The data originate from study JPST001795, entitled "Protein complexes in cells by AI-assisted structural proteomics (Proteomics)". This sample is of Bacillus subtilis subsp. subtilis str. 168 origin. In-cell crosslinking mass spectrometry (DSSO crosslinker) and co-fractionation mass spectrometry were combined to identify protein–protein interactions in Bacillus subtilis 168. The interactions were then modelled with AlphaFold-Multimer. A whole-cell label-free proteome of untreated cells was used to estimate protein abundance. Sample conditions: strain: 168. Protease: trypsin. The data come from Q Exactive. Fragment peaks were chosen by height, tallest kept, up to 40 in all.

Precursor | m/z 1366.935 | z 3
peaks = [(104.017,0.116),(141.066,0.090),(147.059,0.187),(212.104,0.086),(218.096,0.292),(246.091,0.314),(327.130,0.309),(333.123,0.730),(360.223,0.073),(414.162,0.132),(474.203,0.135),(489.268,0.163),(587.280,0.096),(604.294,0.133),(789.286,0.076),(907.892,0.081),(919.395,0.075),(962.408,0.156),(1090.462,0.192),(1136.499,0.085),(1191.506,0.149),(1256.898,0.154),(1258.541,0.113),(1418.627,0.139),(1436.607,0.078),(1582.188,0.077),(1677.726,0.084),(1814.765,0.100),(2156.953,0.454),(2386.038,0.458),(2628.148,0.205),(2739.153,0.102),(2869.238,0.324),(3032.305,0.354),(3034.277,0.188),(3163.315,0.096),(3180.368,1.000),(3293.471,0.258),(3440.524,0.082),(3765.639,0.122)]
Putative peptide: C[+71.0371]ASPNDFIFYNQLEGGN[+0.9840]GSVVHSGDNLTGAGEGDDENVK (0.85)
Taxon: Bacillus subtilis
Fragment assignments: 360.223 = y3, 489.268 = y4, 604.294 = y5, 962.408 = y9, 1090.462 = y11, 1191.506 = y12, 1418.627 = y14, 1677.726 = y17, 1814.765 = y18, 907.892 = y18 2+, 2156.953 = y22, 1136.499 = y23 2+, 2386.038 = y25, 2628.148 = y27, 3180.368 = y31, 3293.471 = y32, 3440.524 = y33, 246.091 = b2, 333.123 = b3, 919.395 = b8, 2739.153 = y28-NH3, 3163.315 = y31-NH3, 1582.188 = y31-NH3 2+, 789.286 = b7-NH3, 147.059 = a1, 218.096 = a2, 212.104 = int(PN), 327.130 = int(PND), 414.162 = int(SPND), 587.280 = int(PNDFI)